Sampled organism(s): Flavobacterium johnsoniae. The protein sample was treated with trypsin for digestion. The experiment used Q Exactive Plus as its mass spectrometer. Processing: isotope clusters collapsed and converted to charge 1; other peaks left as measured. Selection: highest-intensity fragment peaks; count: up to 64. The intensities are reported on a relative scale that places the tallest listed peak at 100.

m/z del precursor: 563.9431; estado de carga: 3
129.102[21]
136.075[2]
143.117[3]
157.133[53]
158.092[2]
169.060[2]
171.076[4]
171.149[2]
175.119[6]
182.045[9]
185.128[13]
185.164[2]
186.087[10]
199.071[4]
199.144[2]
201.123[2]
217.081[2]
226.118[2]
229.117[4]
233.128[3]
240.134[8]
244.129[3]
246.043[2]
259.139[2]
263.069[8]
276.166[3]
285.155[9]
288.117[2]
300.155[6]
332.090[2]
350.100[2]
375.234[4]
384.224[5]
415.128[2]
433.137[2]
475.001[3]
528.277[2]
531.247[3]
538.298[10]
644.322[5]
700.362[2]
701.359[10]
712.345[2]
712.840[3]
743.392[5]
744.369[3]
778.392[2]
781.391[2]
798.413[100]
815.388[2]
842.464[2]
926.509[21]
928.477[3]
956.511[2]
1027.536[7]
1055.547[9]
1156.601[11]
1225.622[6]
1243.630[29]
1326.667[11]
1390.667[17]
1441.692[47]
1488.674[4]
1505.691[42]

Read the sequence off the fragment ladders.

At charge 3+, a precursor m/z of 563.9431 gives a neutral mass of 1688.807 Da.

y series from the C-terminal end, starting value H2O + H+ (19.018):
y1 175.119: +156.101 = R
y2 276.166: +101.047 = T
y3 375.234: +99.068 = V
y4 538.298: +163.064 = Y
y5 701.359: +163.061 = Y
y6 798.413: +97.054 = P
y7 926.509: +128.096 = K
y8 1055.547: +129.038 = E
y9 1156.601: +101.054 = T
y10 1243.630: +87.029 = S
y11 1390.667: +147.037 = M(+15.99)
y12 1505.691: +115.024 = D
The whole peptide (MH+) lies 184.12 above the last y ion, matching a gap that fits A + L/I (order open)

The b-ion series, read from the N-terminus, with a start of 1.007 (one proton):
b2 185.128: +184.121 = a gap that fits A + L/I (order open)
b3 300.155: +115.027 = D

Reading, N- to C-terminus: {184.121}DM(+15.99)STEKPYYVTR (unresolved stretches are given as masses).

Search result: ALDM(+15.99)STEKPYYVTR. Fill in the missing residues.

The gap of 184.121 is AL, calculated 184.121.
The whole peptide comes to 1688.808 Da, against 1688.807 measured.

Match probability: 99%
Assignments: y1 = 175.119, y2 = 276.166, y3 = 375.234, y4 = 538.298, y5 = 701.359, y6 = 798.413, y7 = 926.509, y8 = 1055.547, y8++ = 528.277, y9 = 1156.601, y10 = 1243.630, y11 = 1390.667, y12 = 1505.691, b2 = 185.128, b3 = 300.155, y1-NH3 = 158.092, y2-NH3 = 259.139, y6-NH3 = 781.391, y10-H2O = 1225.622, y11-CH4SO = 1326.667, y12-CH4SO = 1441.692, y12-NH3 = 1488.674, a2 = 157.133, int. VT = 201.123, int. LD = 229.117, int. DM(+15.99) = 263.069, int. DM(+15.99)S-H2O = 332.090, int. DM(+15.99)S = 350.100, immonium Y = 136.075